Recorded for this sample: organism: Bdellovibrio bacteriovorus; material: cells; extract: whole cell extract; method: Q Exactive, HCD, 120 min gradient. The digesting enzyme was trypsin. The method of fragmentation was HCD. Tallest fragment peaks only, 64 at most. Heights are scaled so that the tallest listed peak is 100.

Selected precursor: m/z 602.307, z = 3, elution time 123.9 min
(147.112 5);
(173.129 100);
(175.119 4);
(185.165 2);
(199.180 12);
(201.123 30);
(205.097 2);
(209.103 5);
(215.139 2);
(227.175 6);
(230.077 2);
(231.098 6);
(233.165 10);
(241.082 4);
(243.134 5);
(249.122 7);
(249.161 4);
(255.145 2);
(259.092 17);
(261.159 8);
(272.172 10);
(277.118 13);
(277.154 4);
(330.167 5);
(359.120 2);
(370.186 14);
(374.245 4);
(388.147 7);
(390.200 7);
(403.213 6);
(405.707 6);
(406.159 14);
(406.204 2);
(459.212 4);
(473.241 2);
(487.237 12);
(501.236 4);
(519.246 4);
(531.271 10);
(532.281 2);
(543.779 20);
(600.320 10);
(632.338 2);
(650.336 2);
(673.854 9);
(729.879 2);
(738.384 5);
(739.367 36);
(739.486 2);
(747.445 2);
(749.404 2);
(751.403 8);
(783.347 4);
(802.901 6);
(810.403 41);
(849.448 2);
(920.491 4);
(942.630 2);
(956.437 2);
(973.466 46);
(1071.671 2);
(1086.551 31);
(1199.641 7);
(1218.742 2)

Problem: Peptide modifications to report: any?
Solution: No modifications to list.

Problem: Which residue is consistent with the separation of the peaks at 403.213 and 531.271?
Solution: Spacing 128.058 -> glutamine (Q), residue mass 128.059.

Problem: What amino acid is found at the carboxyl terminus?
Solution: The residue is arginine (R).

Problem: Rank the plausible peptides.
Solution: {"SLEEFILYAHAQMPR": "very high"}

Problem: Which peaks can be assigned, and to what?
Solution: {"175.119": "y1", "272.172": "y2", "403.213": "y3", "531.271": "y4", "739.367": "y6", "370.186": "y6++", "810.403": "y7", "405.707": "y7++", "973.466": "y8", "487.237": "y8++", "1086.551": "y9", "543.779": "y9++", "1199.641": "y10", "600.320": "y10++", "673.854": "y11++", "738.384": "y12++", "802.901": "y13++", "201.123": "b2", "330.167": "b3", "459.212": "b4", "255.145": "y2-NH3", "956.437": "y8-NH3", "173.129": "a2", "199.180": "int. IL-CO", "209.103": "int. AH", "215.139": "int. LE-CO", "227.175": "int. IL", "231.098": "int. EE-CO", "233.165": "int. FI-CO", "241.082": "int. EE-H2O", "243.134": "int. LE", "249.122": "int. EF-CO", "249.161": "int. LY-CO", "259.092": "int. EE", "261.159": "int. FI", "277.118": "int. EF", "277.154": "int. LY", "374.245": "int. FIL", "388.147": "int. EEF-H2O", "390.200": "int. EFI", "406.159": "int. EEF", "519.246": "int. LEEF"}

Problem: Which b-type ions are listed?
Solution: b2, b3 and b4.

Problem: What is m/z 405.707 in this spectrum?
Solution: The peak at m/z 405.707 comes from y7++, that is, the last 7 residues (AHAQMPR), charge 2+.

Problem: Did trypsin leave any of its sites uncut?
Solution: None were missed.

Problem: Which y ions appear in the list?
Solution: y1, y2, y3, y4, y6, y7, y8, y9, y10, y11, y12 and y13.